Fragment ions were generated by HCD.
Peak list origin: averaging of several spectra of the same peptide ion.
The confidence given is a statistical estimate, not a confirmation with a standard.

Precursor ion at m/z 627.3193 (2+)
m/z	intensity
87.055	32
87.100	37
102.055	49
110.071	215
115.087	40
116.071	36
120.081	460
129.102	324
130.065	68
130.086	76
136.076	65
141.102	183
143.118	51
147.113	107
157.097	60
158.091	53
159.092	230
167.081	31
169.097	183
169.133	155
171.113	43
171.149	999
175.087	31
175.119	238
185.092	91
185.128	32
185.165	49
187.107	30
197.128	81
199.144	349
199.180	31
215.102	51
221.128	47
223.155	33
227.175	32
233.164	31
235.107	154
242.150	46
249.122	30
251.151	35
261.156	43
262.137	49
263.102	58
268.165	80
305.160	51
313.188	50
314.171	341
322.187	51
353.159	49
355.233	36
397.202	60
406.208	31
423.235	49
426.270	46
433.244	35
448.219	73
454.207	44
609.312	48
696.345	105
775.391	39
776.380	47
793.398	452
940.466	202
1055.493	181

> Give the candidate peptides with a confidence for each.
VVDFPSWTFR
Chance of being right: 0.99

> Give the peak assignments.
175.119 y1
322.187 y2
423.235 y3
609.312 y4
696.345 y5
793.398 y6
397.202 y6(2+)
940.466 y7
1055.493 y8
199.144 b2
314.171 b3
158.091 y1-17
305.160 y2-17
406.208 y3-17
775.391 y6-18
171.149 a2
157.097 internal-PS-28
167.081 internal-PS-18
185.092 internal-PS
187.107 internal-VD-28
215.102 internal-VD
221.128 internal-TF-28
235.107 internal-DF-28
249.122 internal-TF
263.102 internal-DF
120.081 immonium F
159.092 immonium W

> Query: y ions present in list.
y1, y2, y3, y4, y5, y6, y7 and y8.

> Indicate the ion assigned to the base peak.
m/z 171.149 is labelled a2, which refers to the first 2 residues (VV), charge 1+, minus CO.